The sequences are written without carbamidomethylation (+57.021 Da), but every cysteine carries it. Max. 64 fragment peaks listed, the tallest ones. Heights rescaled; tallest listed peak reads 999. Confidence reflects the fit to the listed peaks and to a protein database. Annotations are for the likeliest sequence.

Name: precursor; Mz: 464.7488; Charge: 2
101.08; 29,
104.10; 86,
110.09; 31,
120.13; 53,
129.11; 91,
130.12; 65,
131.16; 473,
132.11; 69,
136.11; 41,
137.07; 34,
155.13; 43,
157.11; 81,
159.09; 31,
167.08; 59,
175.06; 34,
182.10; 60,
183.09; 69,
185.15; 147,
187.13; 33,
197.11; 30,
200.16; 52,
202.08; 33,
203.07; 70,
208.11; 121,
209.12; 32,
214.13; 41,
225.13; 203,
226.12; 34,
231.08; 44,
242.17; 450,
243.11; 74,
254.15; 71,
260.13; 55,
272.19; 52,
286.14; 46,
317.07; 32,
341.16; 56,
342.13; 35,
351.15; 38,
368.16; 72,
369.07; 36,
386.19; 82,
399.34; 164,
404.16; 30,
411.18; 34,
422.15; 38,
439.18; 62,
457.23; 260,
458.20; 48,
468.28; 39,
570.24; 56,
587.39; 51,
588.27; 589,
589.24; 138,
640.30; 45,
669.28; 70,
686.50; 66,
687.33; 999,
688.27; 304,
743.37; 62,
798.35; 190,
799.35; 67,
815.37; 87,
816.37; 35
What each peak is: 185.15 is y(1) +R(+10.01); 272.19 is y(2) +S; 386.19 is y(3) +N; 457.23 is y(4) +A; 588.27 is y(5) +M; 687.33 is y(6) +V; 815.37 is y(7) +Q; 242.17 is b(2) +LQ; 341.16 is b(3) +V; 167.08 is y(1)-H2O; 254.15 is y(2)-H2O; 368.16 is y(3)-H2O; 439.18 is y(4)-H2O; 570.24 is y(5)-H2O; 669.28 is y(6)-H2O; 798.35 is y(7)-NH3; 399.34 is y(7)-H2O^2+; 225.13 is b(2)-NH3; 640.30 is b(6)-NH3; 214.13 is a(2); 104.10 is Imm-M; 458.20 is y(4) iso1; 589.24 is y(5) iso1; 688.27 is y(6) iso1; 799.35 is y(7)-NH3 iso1; 816.37 is y(7) iso1
Possible sequences: {"LQVMANSR(+10.01)": "firm"}
Elemental formula: C31[13C]6H67N9[15N]4O12S | Mass error: -0.5 ppm | Protein's organism: Homo sapiens | Neutral mass: 927.483 Da

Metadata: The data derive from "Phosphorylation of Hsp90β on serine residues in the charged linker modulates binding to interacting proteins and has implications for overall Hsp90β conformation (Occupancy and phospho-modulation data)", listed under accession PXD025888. The sample is from Homo sapiens. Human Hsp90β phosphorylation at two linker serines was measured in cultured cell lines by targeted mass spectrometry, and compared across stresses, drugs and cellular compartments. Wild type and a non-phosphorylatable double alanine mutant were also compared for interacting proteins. Instrument for these spectra: Orbitrap Fusion. Low-resolution MS/MS; allow 0.5 m/z on fragment masses.